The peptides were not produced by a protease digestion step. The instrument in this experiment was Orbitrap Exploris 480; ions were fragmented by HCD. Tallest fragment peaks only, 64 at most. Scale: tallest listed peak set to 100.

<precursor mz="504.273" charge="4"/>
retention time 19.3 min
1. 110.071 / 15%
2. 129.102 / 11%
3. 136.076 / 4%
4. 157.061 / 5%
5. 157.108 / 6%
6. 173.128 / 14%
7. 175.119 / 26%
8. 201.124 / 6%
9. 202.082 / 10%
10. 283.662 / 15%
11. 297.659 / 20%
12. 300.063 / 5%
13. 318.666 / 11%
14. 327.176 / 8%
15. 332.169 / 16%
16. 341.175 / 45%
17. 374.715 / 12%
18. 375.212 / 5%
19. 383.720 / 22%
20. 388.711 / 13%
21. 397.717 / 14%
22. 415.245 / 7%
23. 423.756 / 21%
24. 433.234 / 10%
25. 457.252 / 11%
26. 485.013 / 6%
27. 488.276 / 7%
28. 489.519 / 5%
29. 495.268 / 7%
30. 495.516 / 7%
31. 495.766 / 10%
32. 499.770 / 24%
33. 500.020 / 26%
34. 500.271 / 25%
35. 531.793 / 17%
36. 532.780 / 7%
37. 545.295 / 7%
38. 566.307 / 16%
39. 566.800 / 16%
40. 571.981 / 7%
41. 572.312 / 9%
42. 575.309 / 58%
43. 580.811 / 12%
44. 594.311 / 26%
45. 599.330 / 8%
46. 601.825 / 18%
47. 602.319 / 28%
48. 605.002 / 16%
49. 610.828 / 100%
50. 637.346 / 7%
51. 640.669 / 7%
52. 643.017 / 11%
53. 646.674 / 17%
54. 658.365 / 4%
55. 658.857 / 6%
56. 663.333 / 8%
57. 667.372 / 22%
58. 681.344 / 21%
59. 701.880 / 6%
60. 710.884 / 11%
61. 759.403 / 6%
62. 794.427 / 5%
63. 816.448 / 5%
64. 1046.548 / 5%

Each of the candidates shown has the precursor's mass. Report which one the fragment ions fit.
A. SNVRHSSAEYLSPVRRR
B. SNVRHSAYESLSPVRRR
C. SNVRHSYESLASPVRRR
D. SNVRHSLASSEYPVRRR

(D)
Matching b and y ions: 12 for A, 12 for B, 12 for C and 20 for D.

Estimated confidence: 0.99
Peak assignments:
110.071 immonium H
136.076 immonium Y
157.108 y1-18
173.128 int SL-28
175.119 y1
201.124 int SL
202.082 b2
297.659 b5(2+)
332.169 b6-18(2+)
341.175 b6(2+)
388.711 b7-18(2+)
397.717 b7(2+)
415.245 y6-17(2+)
423.756 y6(2+)
433.234 b8(2+)
457.252 b4
488.276 y7(2+)
499.770 p-18(4+)
500.020 p-17(4+)
500.271 p-17(4+)+i
531.793 y8(2+)
566.307 y9-18(2+)
566.800 y9-17(2+)
571.981 y14(3+)
572.312 y14(3+)+i
575.309 y9(2+)
594.311 b5
601.825 y10-18(2+)
602.319 y10-17(2+)
605.002 y15(3+)
610.828 y10(2+)
643.017 y16(3+)
658.365 y11-18(2+)
658.857 y11-17(2+)
663.333 b6-18
667.372 y11(2+)
681.344 b6
701.880 y12-18(2+)
710.884 y12(2+)
794.427 b7